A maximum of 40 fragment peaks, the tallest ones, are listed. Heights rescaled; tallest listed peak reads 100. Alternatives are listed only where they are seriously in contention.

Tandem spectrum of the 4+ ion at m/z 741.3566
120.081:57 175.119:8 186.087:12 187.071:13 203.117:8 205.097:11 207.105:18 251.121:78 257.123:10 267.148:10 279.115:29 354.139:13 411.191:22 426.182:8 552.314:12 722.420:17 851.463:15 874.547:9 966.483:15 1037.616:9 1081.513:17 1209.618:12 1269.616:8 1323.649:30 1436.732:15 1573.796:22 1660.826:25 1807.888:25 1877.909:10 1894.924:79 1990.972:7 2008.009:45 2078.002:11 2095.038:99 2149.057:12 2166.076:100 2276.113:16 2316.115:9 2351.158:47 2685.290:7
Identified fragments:
175.119	y1
552.314	y4
722.420	y6
851.463	y7
966.483	y8
1081.513	y9
1209.618	y10
1323.649	y11
1436.732	y12
1573.796	y13
1660.826	y14
1807.888	y15
1894.924	y16
2008.009	y17
2095.038	y18
2166.076	y19
2351.158	y21
279.115	b2
426.182	b3
1877.909	y16-NH3
1990.972	y17-NH3
2078.002	y18-NH3
2149.057	y19-NH3
2276.113	y20-H2O
251.121	a2
186.087	GQ internal
187.071	GE internal
205.097	FG internal
257.123	GQA internal
120.081	imm(F)
Suggested sequence: MFFGEGQASLSFSHLNKDDEGLYTLR (confident, 99%)
Precursor error: +0.2 ppm
Bond coverage: 19 of 25
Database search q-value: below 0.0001
Neutral mass: 2961.397 Da

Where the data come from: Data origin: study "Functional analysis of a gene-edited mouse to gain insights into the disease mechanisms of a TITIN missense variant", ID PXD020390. In terms of species, the sample is from Mus musculus. The sample was digested using trypsin. Data were collected on Q Exactive.